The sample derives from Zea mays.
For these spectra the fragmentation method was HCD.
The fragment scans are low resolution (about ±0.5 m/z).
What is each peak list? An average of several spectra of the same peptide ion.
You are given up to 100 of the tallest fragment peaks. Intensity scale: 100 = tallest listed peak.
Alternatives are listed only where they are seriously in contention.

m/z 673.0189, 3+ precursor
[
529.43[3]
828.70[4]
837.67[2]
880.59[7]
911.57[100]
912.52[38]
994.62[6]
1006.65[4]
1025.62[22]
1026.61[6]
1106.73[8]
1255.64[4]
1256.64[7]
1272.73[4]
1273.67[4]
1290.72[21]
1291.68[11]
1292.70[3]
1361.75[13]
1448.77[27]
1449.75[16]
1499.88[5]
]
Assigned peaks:
  911.57 y7
  912.52 y7 isotope
  1006.65 y8-H2O
  1106.73 b10
  1272.73 y10-H2O
  1290.72 y10
  1291.68 y10 isotope
  1361.75 y11
  1448.77 y12
  1449.75 y12 isotope
Rank 1: ITIIQSAEHILTMFDER
Match probability: 0.90
PTMs: none
Molecular formula: C89H145N23O28S
Monoisotopic mass: 2016.0350 Da
Order not fixed by the main ion series: I1-Q5, E8-I10, L11-R17